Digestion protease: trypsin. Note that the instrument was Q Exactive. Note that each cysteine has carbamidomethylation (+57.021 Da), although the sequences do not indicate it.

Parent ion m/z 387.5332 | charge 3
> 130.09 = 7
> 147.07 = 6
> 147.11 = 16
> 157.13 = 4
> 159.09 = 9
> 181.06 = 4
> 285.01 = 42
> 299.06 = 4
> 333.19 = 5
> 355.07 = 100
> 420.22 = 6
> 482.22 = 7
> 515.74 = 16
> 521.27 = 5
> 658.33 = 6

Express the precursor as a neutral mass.
Subtract 1.00728 from the m/z and multiply the result by 3: 1159.578 Da.

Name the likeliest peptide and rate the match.
#1 IQNFHTSWK [near certain]

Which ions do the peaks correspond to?
130.09 -> y1-NH3, 147.11 -> y1, 159.09 -> imm. W, 333.19 -> y2, 420.22 -> y3, 515.74 -> y8-NH3++, 521.27 -> y4, 658.33 -> y5

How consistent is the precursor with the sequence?
The mass error is +0.3 ppm, as the calculated m/z is 387.5331.

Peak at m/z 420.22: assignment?
For m/z 420.22, the assignment is y3: the last 3 residues (SWK), charge 1+.

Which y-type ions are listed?
y1, y2, y3, y4 and y5.